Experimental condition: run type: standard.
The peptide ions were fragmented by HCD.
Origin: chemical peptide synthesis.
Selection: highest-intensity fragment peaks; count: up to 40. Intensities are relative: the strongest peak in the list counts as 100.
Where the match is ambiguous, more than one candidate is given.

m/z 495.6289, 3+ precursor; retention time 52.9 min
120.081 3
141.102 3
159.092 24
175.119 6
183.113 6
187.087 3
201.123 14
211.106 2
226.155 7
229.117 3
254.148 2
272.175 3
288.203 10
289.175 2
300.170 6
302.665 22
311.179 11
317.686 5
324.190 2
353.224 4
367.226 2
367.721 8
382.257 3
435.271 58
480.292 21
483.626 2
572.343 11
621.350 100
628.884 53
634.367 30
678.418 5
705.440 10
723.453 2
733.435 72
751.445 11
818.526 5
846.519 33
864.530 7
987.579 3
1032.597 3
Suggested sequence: EVLRPGVLWFLR
Conf.: very strong
Modified residues: none
Calculated monoisotopic mass: 1483.8664 Da
Mass error: -1.0 ppm
Matched intensity: 92%
Bonds covered: 9 of 11
Ions assigned: 621.350 = y4 | 733.435 = b7-H2O | 435.271 = y3 | 628.884 = y10++ | 846.519 = b8-H2O | 634.367 = b6-H2O | 159.092 = immonium W | 302.665 = y4-NH3++ | 480.292 = b4-H2O | 201.123 = a2 | 751.445 = b7 | 572.343 = y9++ | 311.179 = y4++ | 288.203 = y2 | 367.721 = y5++ | 864.530 = b8 | 300.170 = internal LW | 175.119 = y1 | 678.418 = y11++ | 317.686 = b6-H2O++ | 987.579 = y8 | 272.175 = internal LW-CO | 229.117 = b2 | 120.081 = immonium F | 1032.597 = b9-H2O | 324.190 = b3-H2O | 289.175 = b5-H2O++ | 254.148 = internal PGV | 211.106 = b2-H2O | 723.453 = a7